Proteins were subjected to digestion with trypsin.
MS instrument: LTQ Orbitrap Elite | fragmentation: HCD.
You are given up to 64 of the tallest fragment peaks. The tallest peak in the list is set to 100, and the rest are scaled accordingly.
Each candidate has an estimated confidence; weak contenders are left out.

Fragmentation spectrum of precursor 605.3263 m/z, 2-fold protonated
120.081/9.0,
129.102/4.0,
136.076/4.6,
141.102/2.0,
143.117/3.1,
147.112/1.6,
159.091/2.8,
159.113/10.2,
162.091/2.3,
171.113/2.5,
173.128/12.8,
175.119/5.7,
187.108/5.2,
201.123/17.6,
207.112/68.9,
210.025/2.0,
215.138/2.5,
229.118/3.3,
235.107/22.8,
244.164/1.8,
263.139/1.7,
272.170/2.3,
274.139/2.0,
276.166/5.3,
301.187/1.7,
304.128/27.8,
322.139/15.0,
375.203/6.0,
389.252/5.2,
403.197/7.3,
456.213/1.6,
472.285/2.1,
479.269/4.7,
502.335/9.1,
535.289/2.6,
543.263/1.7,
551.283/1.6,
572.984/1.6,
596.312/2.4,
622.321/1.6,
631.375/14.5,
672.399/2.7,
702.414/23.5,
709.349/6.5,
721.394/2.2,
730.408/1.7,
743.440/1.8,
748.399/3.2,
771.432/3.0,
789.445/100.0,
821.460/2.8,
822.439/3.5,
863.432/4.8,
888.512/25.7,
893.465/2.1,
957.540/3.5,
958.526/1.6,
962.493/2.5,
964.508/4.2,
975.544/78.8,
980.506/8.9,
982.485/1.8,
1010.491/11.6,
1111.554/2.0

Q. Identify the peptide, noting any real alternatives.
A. SFSVSAEIITR [0.99]

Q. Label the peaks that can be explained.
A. 789.445 y7, 975.544 y9, 207.112 a2, 304.128 b3-H2O, 888.512 y8, 702.414 y6, 235.107 b2, 322.139 b3, 631.375 y5, 159.113 int(SV-CO), 502.335 y4, 120.081 F immonium, 403.197 b4-H2O, 175.119 y1, 276.166 y2, 389.252 y3, 187.108 int(SV), 479.269 y9-H2O^2, 957.540 y9-H2O, 771.432 y7-H2O, 215.138 int(IT), 274.139 int(SVS), 958.526 y9-NH3

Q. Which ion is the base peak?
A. The peak at m/z 789.445 belongs to y7, i.e. the last 7 residues (SAEIITR), charge 1+.

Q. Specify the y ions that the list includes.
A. y1, y2, y3, y4, y5, y6, y7, y8 and y9.

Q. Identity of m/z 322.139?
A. The ion at m/z 322.139 is b3, corresponding to the first 3 residues (SFS), charge 1+.